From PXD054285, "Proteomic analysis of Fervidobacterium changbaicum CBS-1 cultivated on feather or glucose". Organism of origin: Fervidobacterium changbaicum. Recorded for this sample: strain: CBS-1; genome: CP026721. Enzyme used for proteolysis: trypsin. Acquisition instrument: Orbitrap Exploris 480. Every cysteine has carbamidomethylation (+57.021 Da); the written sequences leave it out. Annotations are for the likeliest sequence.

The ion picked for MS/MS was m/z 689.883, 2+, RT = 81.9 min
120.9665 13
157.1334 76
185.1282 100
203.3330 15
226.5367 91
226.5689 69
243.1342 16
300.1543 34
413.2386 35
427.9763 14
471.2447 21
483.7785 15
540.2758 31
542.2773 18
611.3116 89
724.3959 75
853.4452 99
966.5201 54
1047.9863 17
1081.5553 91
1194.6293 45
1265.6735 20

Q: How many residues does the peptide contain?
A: Residue count: 12.

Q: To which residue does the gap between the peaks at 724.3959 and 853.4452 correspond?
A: gap=129.0493; residue=glutamate (E); residue mass=129.0426

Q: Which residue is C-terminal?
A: Threonine (T).

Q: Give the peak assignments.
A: 157.1334: a2+ | 185.1282: b2+ | 243.1342: internal LE | 300.1543: internal ALD | 413.2386: b4+ | 471.2447: internal LDLE | 540.2758: y4+ | 611.3116: y5+ | 724.3959: y6+ | 853.4452: y7+ | 966.5201: y8+ | 1081.5553: y9+ | 1194.6293: y10+ | 1265.6735: y11+

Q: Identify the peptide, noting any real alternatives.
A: LALDLEIATYRT (99%)

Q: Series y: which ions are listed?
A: y4, y5, y6, y7, y8, y9, y10 and y11.

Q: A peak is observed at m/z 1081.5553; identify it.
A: You are looking at y9+ at m/z 1081.5553, which corresponds to the last 9 residues (DLEIATYRT), charge 1+.

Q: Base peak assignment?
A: Peak at m/z 185.1282, assigned b2+: the first 2 residues (LA), charge 1+.